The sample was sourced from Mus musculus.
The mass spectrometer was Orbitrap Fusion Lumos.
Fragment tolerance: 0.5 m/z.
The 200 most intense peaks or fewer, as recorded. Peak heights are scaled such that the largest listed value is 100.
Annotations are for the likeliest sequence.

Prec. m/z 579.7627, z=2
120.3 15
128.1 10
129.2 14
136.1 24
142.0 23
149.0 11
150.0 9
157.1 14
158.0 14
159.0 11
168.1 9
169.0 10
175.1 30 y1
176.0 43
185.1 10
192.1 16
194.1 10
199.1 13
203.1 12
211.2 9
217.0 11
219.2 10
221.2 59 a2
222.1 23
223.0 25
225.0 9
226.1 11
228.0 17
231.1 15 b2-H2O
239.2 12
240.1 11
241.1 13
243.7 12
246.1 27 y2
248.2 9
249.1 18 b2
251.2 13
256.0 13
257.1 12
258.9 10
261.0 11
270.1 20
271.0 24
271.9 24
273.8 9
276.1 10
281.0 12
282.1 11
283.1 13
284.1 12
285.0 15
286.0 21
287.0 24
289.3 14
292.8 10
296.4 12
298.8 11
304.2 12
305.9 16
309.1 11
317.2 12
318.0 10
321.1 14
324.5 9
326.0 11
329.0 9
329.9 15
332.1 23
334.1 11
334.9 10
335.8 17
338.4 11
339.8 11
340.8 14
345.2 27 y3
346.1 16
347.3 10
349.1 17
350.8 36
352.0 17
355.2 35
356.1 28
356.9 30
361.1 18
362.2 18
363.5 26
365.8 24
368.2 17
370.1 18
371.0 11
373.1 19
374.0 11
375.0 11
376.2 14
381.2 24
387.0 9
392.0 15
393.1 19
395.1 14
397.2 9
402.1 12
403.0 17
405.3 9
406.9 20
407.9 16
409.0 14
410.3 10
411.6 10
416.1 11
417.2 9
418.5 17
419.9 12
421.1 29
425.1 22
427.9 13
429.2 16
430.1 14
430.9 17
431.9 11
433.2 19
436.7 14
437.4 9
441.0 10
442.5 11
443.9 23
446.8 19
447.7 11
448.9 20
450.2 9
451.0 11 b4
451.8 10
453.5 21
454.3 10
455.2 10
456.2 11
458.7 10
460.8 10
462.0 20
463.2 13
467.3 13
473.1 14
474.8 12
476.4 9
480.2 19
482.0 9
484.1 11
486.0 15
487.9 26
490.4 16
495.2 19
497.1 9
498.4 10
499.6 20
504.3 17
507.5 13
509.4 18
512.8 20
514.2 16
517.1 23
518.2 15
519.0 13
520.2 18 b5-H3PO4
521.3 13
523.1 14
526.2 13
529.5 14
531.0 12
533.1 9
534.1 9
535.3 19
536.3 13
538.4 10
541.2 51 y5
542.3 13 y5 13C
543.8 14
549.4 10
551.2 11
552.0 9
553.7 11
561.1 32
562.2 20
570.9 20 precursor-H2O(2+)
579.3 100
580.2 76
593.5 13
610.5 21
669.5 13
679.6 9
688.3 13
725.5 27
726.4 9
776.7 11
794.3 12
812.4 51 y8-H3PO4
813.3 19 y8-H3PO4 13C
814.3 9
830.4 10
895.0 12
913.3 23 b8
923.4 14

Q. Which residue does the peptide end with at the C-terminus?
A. The residue is arginine (R).

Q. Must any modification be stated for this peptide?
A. Yes, the peptide carries phosphorylation on S5.

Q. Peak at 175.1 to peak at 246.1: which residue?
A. Gap of 71.0 observed, consistent with residue mass 71.0 for alanine (A).

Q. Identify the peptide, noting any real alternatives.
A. FTSDS(ph)PVVAR, probability 95%